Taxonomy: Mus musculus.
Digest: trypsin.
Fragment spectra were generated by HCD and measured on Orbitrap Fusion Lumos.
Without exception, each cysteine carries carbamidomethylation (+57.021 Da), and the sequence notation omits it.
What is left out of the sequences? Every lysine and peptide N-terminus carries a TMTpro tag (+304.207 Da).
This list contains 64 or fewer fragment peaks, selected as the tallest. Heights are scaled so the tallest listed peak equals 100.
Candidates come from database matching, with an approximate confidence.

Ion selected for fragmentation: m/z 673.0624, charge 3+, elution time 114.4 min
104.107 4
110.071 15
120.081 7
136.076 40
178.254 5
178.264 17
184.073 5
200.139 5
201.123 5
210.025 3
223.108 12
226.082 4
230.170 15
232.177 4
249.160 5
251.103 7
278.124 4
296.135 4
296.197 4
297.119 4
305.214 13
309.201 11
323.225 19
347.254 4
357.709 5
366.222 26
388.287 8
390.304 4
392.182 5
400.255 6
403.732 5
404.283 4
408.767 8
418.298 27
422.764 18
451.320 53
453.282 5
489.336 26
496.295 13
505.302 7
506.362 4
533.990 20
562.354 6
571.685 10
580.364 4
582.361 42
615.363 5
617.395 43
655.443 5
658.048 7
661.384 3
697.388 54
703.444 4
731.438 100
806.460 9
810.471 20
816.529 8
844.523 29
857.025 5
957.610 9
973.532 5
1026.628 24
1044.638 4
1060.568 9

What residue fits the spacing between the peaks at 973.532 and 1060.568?
The gap comes to 87.036. The residue that fits is serine (S), residue mass 87.032.

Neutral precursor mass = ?
First m/z − 1.00728, then × 3: 2016.165 Da.

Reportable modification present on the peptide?
Nope.

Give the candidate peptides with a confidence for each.
- LAQNILSYLDMK	almost certain

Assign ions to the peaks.
731.44 b4; 697.39 y3; 451.32 y1; 617.40 b3; 582.36 y2; 136.08 immonium Y; 844.52 b5; 418.30 b1; 489.34 b2; 1026.63 b7-H2O; 810.47 y4; 305.21 whole tag; 223.11 int(SY-CO); 1060.57 y6; 957.61 b6; 816.53 a5; 251.10 int(SY); 201.12 int(LS); 392.18 int(YLD); 973.53 y5; 703.44 a4; 1044.64 b7; 390.30 a1